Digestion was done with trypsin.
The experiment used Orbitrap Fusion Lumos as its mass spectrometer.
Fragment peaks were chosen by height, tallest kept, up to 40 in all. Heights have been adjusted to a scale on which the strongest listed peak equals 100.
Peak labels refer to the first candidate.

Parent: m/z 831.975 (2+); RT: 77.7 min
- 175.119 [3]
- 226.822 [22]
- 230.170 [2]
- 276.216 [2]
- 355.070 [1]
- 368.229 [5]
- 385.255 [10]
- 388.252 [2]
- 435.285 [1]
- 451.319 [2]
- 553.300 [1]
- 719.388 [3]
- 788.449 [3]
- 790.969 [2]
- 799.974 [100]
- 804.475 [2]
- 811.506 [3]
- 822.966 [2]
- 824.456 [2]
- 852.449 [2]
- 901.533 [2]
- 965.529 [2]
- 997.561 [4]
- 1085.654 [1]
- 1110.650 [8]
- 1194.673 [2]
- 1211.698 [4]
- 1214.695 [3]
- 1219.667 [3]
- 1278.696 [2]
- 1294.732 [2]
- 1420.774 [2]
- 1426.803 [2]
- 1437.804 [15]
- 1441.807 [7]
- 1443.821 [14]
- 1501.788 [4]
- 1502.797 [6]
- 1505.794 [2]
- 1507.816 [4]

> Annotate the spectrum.
  175.12 y1
  368.23 y3-NH3
  385.26 y3
  553.30 b2
  788.45 b5-CH4SO
  799.97 p-CH4SO++
  811.51 y7
  822.97 p-H2O++
  852.45 b5
  901.53 b6-CH4SO
  965.53 b6
  997.56 y9
  1085.65 b8-CH4SO
  1110.65 y10
  1194.67 y11-NH3
  1211.70 y11
  1214.70 b9-CH4SO
  1278.70 b9

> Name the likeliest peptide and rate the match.
[TMTpro]-M[Oxidation]TIGEIIAEPLR
Confidence: 99%

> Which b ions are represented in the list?
b2, b5, b6 and b9.

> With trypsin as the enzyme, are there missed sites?
None.

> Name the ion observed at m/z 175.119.
The ion y1 accounts for m/z 175.119: the last residue (R), charge 1+.